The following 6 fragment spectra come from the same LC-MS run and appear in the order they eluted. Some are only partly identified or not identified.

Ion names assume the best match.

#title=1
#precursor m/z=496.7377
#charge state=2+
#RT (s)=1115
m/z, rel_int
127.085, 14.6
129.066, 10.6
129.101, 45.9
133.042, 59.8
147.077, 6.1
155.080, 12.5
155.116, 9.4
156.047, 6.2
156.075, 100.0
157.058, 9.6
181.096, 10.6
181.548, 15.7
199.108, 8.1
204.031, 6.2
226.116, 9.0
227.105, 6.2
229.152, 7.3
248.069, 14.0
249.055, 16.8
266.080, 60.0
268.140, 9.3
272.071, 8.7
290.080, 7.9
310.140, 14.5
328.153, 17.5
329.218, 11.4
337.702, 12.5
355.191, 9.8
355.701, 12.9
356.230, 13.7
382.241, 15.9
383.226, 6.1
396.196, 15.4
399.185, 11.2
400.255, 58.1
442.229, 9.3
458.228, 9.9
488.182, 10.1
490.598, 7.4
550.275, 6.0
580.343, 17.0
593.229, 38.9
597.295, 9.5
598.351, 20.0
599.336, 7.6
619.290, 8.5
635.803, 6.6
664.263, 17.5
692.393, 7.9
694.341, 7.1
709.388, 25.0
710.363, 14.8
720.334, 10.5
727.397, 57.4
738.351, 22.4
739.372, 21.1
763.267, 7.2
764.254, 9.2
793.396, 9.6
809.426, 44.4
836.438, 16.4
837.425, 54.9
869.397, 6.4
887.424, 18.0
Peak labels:
m/z 266.080: y2+
m/z 593.229: y5+
m/z 664.263: y6+
m/z 329.218: b3+
m/z 400.255: b4+
m/z 598.351: b6+
m/z 727.397: b7+
m/z 887.424: b8+
m/z 248.069: y2-H2O+
m/z 382.241: b4-H2O+
m/z 383.226: b4-NH3+
m/z 580.343: b6-H2O+
m/z 709.388: b7-H2O+
m/z 710.363: b7-NH3+
m/z 355.191: b7-H2O++
m/z 399.185: APTE internal
m/z 488.182: PTEC[Carbamidomethyl] internal
m/z 133.042: immonium C(cam)
Possible identities:
1. KTVAPTEC[Carbamidomethyl]S (confidence 99%)

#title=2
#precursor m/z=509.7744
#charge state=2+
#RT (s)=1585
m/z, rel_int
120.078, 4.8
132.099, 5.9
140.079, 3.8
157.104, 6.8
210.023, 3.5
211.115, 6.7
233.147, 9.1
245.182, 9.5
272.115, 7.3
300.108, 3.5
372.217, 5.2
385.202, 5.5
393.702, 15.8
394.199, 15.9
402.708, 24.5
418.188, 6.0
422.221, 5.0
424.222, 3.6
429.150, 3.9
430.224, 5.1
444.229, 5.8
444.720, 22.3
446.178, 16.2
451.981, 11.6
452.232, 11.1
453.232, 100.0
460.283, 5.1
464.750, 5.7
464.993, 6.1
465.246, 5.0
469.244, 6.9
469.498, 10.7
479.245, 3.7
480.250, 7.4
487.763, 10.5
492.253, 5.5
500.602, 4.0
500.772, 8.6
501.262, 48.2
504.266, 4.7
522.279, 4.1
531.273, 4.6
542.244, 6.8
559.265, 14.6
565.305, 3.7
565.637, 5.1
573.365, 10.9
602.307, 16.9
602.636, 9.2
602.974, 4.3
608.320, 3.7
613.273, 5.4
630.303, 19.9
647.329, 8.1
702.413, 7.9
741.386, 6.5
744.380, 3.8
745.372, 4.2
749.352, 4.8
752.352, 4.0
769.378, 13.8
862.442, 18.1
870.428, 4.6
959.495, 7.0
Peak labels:
m/z 132.099: y1+
m/z 233.147: y2+
m/z 460.283: y4+
m/z 573.365: y5+
m/z 702.413: y6+
m/z 862.442: y7+
m/z 446.178: b3+
m/z 559.265: b4+
m/z 630.303: b5+
m/z 393.702: b6++
m/z 444.229: b7++
m/z 372.217: y3-NH3+
m/z 300.108: b2-NH3+
m/z 429.150: b3-NH3+
m/z 542.244: b4-NH3+
m/z 613.273: b5-NH3+
m/z 769.378: b6-NH3+
m/z 870.428: b7-NH3+
m/z 418.188: a3+
m/z 602.307: a5+
m/z 500.772: precursor-H2O++
m/z 501.262: precursor-NH3++
Possible identities:
1. RC[Carbamidomethyl]ELARTL (confidence 99%)

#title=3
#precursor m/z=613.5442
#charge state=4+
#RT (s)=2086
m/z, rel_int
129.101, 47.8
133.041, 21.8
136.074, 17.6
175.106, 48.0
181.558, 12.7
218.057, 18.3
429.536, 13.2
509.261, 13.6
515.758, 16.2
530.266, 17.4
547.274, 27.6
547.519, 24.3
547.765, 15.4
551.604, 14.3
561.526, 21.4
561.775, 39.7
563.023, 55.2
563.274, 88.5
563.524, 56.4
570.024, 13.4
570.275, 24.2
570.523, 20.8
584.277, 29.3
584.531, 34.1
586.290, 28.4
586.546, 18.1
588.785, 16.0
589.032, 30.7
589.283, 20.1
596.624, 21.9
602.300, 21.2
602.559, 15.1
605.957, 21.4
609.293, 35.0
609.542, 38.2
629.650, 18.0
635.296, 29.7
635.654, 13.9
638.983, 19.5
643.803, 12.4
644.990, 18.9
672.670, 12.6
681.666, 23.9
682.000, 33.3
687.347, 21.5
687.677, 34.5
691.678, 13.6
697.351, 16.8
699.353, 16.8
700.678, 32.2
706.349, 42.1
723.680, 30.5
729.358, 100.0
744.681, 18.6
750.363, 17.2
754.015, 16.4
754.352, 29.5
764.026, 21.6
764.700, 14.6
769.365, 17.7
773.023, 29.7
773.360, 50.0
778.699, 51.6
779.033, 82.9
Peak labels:
m/z 175.106: y2+
m/z 773.360: b5+
m/z 586.290: b8++
m/z 643.803: b9++
m/z 429.536: b9+++
m/z 687.347: b15+++
m/z 706.349: b16+++
m/z 778.699: b18+++
m/z 635.296: b9-NH3++
m/z 609.293: precursor-NH3++++
m/z 133.041: immonium C(cam)
m/z 136.074: immonium Y
m/z 609.542: precursor-NH3++++ M+1
m/z 687.677: b15+++ M+1
m/z 779.033: b18+++ M+1
Possible identities:
1. WRNRC[Carbamidomethyl]QNRDVRQYVQGC[Carbamidomethyl]GV (confidence 90%)

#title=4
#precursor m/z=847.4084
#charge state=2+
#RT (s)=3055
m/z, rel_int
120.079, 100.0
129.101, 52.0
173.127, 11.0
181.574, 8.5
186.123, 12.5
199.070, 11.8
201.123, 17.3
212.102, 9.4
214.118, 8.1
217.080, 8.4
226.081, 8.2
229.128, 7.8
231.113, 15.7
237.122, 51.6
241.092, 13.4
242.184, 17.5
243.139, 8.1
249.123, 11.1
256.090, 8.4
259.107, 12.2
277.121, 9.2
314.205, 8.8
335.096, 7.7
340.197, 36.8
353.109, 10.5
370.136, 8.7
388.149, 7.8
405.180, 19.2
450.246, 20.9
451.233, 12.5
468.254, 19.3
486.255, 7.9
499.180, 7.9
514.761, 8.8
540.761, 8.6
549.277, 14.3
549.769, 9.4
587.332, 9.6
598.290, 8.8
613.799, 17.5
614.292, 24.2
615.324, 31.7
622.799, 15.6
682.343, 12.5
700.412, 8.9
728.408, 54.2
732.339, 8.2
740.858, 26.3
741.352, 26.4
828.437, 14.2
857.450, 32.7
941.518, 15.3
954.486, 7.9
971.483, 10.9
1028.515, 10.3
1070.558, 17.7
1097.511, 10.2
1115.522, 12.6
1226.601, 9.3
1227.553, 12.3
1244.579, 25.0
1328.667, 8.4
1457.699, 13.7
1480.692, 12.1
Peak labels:
m/z 237.122: y2+
m/z 1480.692: y14+
m/z 740.858: y14++
m/z 214.118: b3+
m/z 828.437: b9+
m/z 941.518: b10+
m/z 1070.558: b11+
m/z 1328.667: b14+
m/z 1457.699: b15+
m/z 732.339: y14-NH3++
m/z 186.123: a3+
m/z 212.102: PGG internal
m/z 340.197: PGGK internal
m/z 468.254: PGGKQ internal
m/z 615.324: PGGKQF internal
m/z 120.079: immonium F
Possible identities:
1. GGVPGGKQFIENGSEFA (confidence 90%)

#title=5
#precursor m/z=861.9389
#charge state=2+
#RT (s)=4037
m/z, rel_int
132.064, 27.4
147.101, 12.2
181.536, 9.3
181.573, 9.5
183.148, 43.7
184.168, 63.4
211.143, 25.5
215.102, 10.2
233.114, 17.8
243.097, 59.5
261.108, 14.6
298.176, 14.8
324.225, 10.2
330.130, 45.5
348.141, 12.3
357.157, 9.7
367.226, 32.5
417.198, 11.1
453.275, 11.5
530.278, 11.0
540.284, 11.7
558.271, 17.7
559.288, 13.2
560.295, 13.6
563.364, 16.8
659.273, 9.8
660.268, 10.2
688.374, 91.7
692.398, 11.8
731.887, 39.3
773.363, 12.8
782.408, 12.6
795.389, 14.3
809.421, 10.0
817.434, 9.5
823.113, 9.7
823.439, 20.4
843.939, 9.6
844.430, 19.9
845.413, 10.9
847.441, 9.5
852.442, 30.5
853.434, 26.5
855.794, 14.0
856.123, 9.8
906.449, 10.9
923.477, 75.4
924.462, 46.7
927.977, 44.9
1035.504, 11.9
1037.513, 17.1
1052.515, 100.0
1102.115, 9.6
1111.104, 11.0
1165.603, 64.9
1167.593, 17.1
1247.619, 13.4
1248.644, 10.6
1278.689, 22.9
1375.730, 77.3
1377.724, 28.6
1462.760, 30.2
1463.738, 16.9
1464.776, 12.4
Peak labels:
m/z 348.141: y3+
m/z 558.271: y5+
m/z 1052.515: b9+
m/z 1165.603: b10+
m/z 1278.689: b11+
m/z 1375.730: b12+
m/z 688.374: b12++
m/z 330.130: y3-H2O+
m/z 540.284: b5-H2O+
m/z 1035.504: b9-NH3+
m/z 853.434: precursor-NH3++
Possible identities:
1. RDSKAYSMILLPAEE (confidence 80%)
2. anything else (confidence 20%)

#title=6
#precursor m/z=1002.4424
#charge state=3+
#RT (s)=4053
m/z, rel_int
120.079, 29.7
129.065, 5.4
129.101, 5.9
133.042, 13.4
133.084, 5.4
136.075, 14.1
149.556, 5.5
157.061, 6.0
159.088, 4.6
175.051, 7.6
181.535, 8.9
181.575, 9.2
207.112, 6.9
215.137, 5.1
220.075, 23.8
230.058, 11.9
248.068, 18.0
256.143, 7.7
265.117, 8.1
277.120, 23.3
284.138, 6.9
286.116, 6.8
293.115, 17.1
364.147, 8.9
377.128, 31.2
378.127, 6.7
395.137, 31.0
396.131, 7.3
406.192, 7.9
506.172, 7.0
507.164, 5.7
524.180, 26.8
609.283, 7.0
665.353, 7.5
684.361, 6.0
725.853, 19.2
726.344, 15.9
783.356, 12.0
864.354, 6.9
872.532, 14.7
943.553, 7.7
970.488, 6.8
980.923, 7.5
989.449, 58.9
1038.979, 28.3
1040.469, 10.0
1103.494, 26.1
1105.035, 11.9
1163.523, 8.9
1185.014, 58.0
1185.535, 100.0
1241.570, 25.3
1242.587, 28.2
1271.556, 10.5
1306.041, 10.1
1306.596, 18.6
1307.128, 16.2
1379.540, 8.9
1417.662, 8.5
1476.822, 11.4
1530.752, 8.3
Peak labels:
m/z 864.354: y7+
m/z 725.853: y12++
m/z 783.356: y13++
m/z 989.449: y16++
m/z 1038.979: y17++
m/z 1103.494: y18++
m/z 1185.014: y19++
m/z 1241.570: y20++
m/z 248.068: b2+
m/z 395.137: b3+
m/z 524.180: b4+
m/z 980.923: y16-NH3++
m/z 230.058: b2-H2O+
m/z 377.128: b3-H2O+
m/z 506.172: b4-H2O+
m/z 1163.523: b19-NH3++
m/z 133.042: a1+
m/z 220.075: a2+
m/z 256.143: PW-CO internal
m/z 284.138: PW internal
m/z 364.147: SFE internal
m/z 406.192: EIY internal
m/z 120.079: immonium F
m/z 136.075: immonium Y
m/z 159.088: immonium W
Possible identities:
1. C[Carbamidomethyl]SFEIYEVPWEDRMSLVNSRC[Carbamidomethyl]QEA (confidence 90%)

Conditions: The origin of the sample is Homo sapiens. Endogenous (native) tear fluid peptides were profiled to characterise circulating O-glycopeptides and how O-glycan proximity affects proteolytic cleavage. Tear fluid from two individual donors and one pooled sample was analysed label-free without enzymatic digestion. Experimental condition: material: tear fluid; extract: endogenous peptides (10 kDa filtrate). The peptides were not produced by a protease digestion step. How were the spectra acquired? On Orbitrap Eclipse, using HCD.